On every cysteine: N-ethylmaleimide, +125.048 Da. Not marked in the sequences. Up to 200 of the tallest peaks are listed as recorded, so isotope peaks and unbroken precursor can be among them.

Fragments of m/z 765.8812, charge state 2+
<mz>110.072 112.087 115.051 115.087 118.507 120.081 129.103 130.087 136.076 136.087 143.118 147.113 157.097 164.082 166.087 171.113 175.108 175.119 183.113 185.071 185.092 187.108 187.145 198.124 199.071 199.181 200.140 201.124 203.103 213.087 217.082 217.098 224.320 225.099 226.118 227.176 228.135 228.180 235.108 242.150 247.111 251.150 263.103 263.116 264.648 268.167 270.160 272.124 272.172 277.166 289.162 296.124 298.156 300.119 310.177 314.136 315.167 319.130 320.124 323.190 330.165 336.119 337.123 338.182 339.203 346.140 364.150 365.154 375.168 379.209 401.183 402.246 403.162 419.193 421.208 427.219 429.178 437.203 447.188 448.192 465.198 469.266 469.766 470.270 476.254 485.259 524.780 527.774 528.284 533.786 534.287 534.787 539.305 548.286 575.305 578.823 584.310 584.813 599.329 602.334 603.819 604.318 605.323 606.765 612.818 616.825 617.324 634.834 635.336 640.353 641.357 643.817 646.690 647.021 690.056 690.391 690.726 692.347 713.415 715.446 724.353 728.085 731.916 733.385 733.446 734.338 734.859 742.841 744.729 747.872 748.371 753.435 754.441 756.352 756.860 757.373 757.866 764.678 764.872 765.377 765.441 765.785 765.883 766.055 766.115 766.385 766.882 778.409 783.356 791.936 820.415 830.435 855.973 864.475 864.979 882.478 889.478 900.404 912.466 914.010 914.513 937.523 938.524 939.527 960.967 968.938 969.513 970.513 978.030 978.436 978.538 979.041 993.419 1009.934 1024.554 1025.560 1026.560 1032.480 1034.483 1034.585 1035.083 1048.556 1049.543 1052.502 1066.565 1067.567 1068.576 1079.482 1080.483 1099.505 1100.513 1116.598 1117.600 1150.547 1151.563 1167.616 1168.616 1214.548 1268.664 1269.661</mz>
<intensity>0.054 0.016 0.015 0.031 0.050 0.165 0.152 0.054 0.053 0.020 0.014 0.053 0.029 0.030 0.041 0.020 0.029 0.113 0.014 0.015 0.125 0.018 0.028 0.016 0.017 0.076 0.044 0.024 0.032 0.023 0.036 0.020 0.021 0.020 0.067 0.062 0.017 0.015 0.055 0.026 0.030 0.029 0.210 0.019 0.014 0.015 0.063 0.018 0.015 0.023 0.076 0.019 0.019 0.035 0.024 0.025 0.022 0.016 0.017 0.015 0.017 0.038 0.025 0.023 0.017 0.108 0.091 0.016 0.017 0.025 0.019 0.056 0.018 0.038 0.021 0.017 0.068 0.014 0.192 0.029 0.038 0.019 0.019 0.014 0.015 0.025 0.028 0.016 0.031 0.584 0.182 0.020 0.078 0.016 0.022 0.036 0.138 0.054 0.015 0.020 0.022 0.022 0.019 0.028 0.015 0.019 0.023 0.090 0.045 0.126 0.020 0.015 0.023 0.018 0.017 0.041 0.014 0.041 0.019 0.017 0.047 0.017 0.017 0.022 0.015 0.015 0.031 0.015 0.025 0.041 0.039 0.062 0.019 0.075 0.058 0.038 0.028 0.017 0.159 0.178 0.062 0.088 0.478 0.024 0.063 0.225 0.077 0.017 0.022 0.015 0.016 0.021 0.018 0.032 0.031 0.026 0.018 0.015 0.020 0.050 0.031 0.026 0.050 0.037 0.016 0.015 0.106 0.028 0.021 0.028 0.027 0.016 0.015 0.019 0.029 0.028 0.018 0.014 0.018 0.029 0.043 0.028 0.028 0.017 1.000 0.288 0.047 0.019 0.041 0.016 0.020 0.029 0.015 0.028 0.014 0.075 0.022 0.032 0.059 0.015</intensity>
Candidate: FDTTPSELTHLNR, probability 99%
Modified residues: none
Mass error: +0.3 ppm
Cleavages seen: 12 of 12
Identified fragments: 110.072: immonium H, 112.087: immonium R-NH3, 120.081: immonium F, 157.097: int. PS-CO, 175.108: int. TT-CO, 175.119: y1, 185.092: int. PS, 199.071: int. DT-H2O, 200.140: int. LN-CO, 203.103: int. TT, 217.082: int. DT, 228.135: int. LN, 235.108: a2, 251.150: int. HL, 263.103: b2, 289.162: y2, 296.124: int. PSE-H2O, 314.136: int. PSE, 330.165: int. SEL, 346.140: b3-H2O, 364.150: b3, 365.154: b3 M+1, 402.246: y3, 427.219: int. PSEL, 437.203: a4, 447.188: b4-H2O, 448.192: b4-H2O M+1, 465.198: b4, 476.254: y8-H2O(2+), 485.259: y8(2+), 524.780: y9-H2O(2+), 533.786: y9(2+), 534.287: y9(2+) M+1, 534.787: y9(2+) M+2, 539.305: y4, 575.305: y10-H2O(2+), 584.310: y10(2+), 584.813: y10(2+) M+1, 634.834: y11(2+), 635.336: y11(2+) M+1, 640.353: y5, 641.357: y5 M+1, 692.347: y12(2+), 753.435: y6, 754.441: y6 M+1, 757.373: parent-NH3(2+), 765.883: parent(2+), 766.385: parent(2+) M+1, 766.882: parent(2+) M+2, 864.475: y7-H2O, 882.478: y7, 969.513: y8, 970.513: y8 M+1, 1048.556: y9-H2O, 1049.543: y9-NH3, 1066.565: y9, 1067.567: y9 M+1, 1068.576: y9 M+2, 1167.616: y10, 1168.616: y10 M+1, 1268.664: y11, 1269.661: y11 M+1

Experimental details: Sample species: Drosophila melanogaster. Conditions of this sample: strain: S2R+; material: cells; genotype: control knockdown (lacZ dsRNA). Peptides were generated by digestion with trypsin. Fragmentation: HCD; instrument: Q Exactive Plus.